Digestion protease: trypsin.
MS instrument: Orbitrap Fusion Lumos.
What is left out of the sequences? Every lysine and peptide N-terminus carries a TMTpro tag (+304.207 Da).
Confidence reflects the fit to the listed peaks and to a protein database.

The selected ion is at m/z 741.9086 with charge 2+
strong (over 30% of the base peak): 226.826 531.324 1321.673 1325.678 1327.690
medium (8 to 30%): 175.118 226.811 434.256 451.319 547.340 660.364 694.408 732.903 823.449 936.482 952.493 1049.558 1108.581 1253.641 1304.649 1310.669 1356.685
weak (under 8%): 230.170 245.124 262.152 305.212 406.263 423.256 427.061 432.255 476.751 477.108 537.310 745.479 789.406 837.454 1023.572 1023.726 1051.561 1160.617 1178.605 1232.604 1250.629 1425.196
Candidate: ELFEEVGLSR 99%
Modifications: only the fixed ones
Calculated mass: 1481.8050 Da
Precursor error: -1.6 ppm
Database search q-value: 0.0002
Order not shown by the fragments: none
Fragment annotation: 175.118 y1; 245.124 y2-NH3; 262.152 y2; 305.212 cleaved tag; 406.263 a1; 432.255 y4; 434.256 b1; 531.324 y5; 547.340 b2; 660.364 y6; 694.408 b3; 732.903 p-H2O++; 789.406 y7; 823.449 b4; 936.482 y8; 952.493 b5; 1023.572 a6; 1049.558 y9; 1051.561 b6; 1108.581 b7